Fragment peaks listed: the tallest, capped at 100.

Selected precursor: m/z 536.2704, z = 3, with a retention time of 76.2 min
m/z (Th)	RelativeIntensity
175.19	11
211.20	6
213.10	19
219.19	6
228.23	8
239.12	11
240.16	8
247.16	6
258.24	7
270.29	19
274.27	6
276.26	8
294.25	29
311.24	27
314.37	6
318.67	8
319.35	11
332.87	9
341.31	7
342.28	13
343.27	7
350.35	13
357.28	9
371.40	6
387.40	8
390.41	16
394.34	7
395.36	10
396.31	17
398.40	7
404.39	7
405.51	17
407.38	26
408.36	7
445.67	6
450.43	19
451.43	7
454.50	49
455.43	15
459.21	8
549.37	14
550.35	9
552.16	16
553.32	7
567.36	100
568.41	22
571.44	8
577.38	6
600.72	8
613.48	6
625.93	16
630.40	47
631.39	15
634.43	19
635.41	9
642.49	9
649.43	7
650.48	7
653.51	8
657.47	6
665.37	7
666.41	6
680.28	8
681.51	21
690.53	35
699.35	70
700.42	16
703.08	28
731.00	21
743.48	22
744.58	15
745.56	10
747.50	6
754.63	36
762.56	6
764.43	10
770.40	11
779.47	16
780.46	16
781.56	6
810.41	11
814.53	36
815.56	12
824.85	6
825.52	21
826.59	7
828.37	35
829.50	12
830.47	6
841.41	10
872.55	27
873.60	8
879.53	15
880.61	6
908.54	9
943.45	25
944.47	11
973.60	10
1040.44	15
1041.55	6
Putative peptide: VKEPLPDEYELM[+15.9949]K - very strong, 99%
Molecular formula: C72H115N15O24S; Matched intensity: 43%; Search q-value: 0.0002; Neutral mass: 1605.789 Da; Order taken from the database: Y9-E10
What each peak is:
| m/z | ion |
|---|---|
| 567.36 | b5 |
| 699.35 | y5 |
| 454.50 | b8²⁺ or b4 |
| 754.63 | y12²⁺ |
| 828.37 | y6 |
| 690.53 | y11²⁺ |
| 294.25 | y2 |
| 407.38 | y3 |
| 943.45 | y7 |
| 568.41 | b5 M+1 |
| 731.00 | b12²⁺ |
| 779.47 | b7 |
| 700.42 | y5 M+1 |
| 390.41 | b7²⁺ |
| 625.93 | y10²⁺ |
| 1040.44 | y8 |
| 549.37 | b5-H2O |
| 350.35 | y5²⁺ |
| 829.50 | y6 M+1 |
| 944.47 | y7 M+1 |
| 357.28 | b3 |
| 908.54 | b8 |
| 332.87 | b6²⁺ |
| 228.23 | b2 |
| 408.36 | y3 M+1 |
| 1041.55 | y8 M+1 |
| 657.47 | b11²⁺ |
| 577.38 | y9²⁺ |
| 211.20 | b2-NH3 |

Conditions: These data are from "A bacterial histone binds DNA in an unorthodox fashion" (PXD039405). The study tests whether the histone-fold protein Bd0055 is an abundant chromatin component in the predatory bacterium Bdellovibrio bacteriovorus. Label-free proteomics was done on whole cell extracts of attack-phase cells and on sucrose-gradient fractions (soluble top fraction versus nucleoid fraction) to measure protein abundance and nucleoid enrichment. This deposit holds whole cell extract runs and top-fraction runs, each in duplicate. Conditions of this sample: organism: Bdellovibrio bacteriovorus; material: cells; extract: sucrose gradient top fraction (soluble cytosolic proteins); method: LTQ Orbitrap Velos, CID, 120 min stepped gradient. Proteins were cut into peptides with trypsin. Fragmentation method: CID. Expect fragment mass errors of up to 0.5 m/z.